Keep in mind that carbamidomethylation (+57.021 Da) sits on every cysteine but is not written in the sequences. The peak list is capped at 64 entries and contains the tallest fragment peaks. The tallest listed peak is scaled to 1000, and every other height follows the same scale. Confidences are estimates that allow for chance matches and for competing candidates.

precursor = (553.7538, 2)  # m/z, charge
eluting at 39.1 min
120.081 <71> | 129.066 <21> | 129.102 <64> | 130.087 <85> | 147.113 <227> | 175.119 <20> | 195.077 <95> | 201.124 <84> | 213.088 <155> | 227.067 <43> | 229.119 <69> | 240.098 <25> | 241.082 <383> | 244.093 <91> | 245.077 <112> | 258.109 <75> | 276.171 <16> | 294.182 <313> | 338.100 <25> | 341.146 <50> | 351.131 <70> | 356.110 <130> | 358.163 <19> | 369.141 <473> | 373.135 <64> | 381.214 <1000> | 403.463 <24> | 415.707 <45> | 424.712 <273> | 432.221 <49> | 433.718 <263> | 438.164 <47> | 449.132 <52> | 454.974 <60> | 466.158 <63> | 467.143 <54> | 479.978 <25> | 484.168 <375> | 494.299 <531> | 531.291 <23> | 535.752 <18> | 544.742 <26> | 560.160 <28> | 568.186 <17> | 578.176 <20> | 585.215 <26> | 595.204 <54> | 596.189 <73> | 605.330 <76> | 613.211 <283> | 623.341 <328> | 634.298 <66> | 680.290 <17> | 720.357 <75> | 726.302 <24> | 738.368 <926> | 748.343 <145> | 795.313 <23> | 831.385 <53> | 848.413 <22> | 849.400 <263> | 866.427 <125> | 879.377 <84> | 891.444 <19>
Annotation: y1 +K (147.113) | y2 +F (294.182) | y3 +S (381.214) | y4 +L (494.299) | y5 +E (623.341) | y6 +D (738.368) | y7 +Q (866.427) | y7²⁺ (433.718) | b2 +[-17.0265]-QE (241.082) | b3 +Q (369.141) | b4 +D (484.168) | b5 +E (613.211) | b6 +L (726.302) | y1-H2O (129.102) | y1-NH3 (130.087) | y2-H2O (276.171) | y5-H2O (605.330) | y6-H2O (720.357) | y7-H2O (848.413) | y7-NH3 (849.400) | y7-H2O²⁺ (424.712) | b3-H2O (351.131) | b4-H2O (466.158) | b4-NH3 (467.143) | b5-H2O (595.204) | b5-NH3 (596.189) | b7-H2O (795.313) | a2 (213.088) | a3 (341.146) | a5 (585.215) | internal LS (201.124) | internal DE-H2O (227.067) | internal EQ-H2O (240.098) | internal QD (244.093) | internal DE (245.077) | internal EQ (258.109) | internal DEL (358.163) | internal EQD (373.135) | F immonium (120.081)
Assignment: [-17.0265]-QEQDELSFK
Estimated probability: 0.99
Could also be: nothing close
PTMs: cyclisation to pyroglutamate on the N-terminus
Monoisotopic mass: 1105.4928 Da
Precursor error: +0.3 ppm
Matched intensity: 86%
Bonds covered: 7 of 8
Species: Homo sapiens
Neutral mass: 1105.493 Da
Order not fixed by the main ion series: Q1-E2

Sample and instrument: Sampled organism(s): Homo sapiens. The fragmentation method was HCD.